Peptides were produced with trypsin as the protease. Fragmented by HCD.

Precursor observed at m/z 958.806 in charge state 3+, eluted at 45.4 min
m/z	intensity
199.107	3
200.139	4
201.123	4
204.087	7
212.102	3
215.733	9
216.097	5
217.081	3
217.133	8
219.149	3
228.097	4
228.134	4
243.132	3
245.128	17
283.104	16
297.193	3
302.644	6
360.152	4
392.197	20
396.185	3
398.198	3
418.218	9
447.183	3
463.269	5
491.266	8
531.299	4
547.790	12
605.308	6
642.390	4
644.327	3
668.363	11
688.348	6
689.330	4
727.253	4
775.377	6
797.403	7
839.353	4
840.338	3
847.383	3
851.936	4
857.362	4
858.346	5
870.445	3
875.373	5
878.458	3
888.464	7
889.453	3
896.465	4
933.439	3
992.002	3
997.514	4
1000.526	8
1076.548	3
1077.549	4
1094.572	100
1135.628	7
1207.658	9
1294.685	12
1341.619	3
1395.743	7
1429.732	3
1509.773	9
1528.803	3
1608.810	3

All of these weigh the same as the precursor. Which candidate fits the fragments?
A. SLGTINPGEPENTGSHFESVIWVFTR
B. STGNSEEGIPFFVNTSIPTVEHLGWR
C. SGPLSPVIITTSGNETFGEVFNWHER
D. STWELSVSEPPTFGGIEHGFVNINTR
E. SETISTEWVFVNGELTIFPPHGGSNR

The answer is STGNSEEGIPFFVNTSIPTVEHLGWR, option B.

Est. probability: 0.99
Peak labels:
199.107,internal PT
201.123,internal SI
216.097,internal NT
217.081,internal SE
217.133,internal PF-CO
228.097,b3-H2O+
245.128,internal PF
360.152,b4+
392.197,internal PFF
418.218,y3+
447.183,b5+
491.266,internal PFFV
531.299,y4+
547.790,y9++
605.308,internal PFFVN
668.363,y5+
797.403,y6+
847.383,a9+
857.362,b9-H2O+
858.346,b9-NH3+
875.373,b9+
878.458,y15++
896.465,y7+
992.002,y17-NH3++
997.514,y8+
1000.526,y17++
1076.548,y9-H2O+
1077.549,y9-NH3+
1094.572,y9+
1207.658,y10+
1294.685,y11+
1395.743,y12+
1509.773,y13+